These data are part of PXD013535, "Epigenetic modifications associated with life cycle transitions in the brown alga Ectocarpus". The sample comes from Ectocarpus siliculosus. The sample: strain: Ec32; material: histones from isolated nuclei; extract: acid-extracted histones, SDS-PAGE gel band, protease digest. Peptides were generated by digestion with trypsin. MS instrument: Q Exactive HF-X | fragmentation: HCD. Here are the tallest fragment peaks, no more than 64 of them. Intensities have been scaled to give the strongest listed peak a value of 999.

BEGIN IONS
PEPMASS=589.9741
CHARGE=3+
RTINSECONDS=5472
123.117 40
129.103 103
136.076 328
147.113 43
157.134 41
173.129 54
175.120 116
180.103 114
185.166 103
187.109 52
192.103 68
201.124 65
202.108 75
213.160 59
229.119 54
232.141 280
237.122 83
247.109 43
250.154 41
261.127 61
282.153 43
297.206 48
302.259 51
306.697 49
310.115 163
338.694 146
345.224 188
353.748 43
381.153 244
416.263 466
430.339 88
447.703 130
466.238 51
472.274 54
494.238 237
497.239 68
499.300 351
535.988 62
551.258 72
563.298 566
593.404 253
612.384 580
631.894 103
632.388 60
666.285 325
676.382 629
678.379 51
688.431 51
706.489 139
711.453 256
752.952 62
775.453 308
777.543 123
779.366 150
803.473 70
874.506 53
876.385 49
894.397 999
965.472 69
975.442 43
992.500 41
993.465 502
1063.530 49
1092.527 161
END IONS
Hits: {"DGHALGDLDVVLM[Oxidation]AIGR": "very high"}
Molecular formula: C75H126N22O25S; Theoretical neutral mass: 1766.8985 Da; Matched intensity: 76%; Bond coverage: 14 of 16; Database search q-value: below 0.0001; Species: Ectocarpus siliculosus; Neutral mass: 1766.900 Da; Order not fixed by the main ion series: D1-H3
Explained peaks: y(1)+ (175.120); int(VL-CO) (185.166); int(DL-CO) (201.124); int(VL) (213.160); int(DL) (229.119); y(2)+ (232.141); y(5)-CH4SO++ (250.154); int(LM[Oxidation]) (261.127); y(5)++ (282.153); y(6)-CH4SO++ (306.697); b(3)+ (310.115); y(6)++ (338.694); y(3)+ (345.224); b(4)+ (381.153); y(4)+ (416.263); b(9)++ (447.703); a(5)+ (466.238); b(5)+ (494.238); b(10)++ (497.239); y(5)-CH4SO+ (499.300); b(6)+ (551.258); y(5)+ (563.298); y(6)-CH4SO+ (612.384); b(7)+ (666.285); y(6)+ (676.382); y(7)-CH4SO+ (711.453); y(7)+ (775.453); b(8)+ (779.366); b(9)-H2O+ (876.385); b(9)+ (894.397); a(10)+ (965.472); b(10)-H2O+ (975.442); b(10)+ (993.465); b(11)+ (1092.527)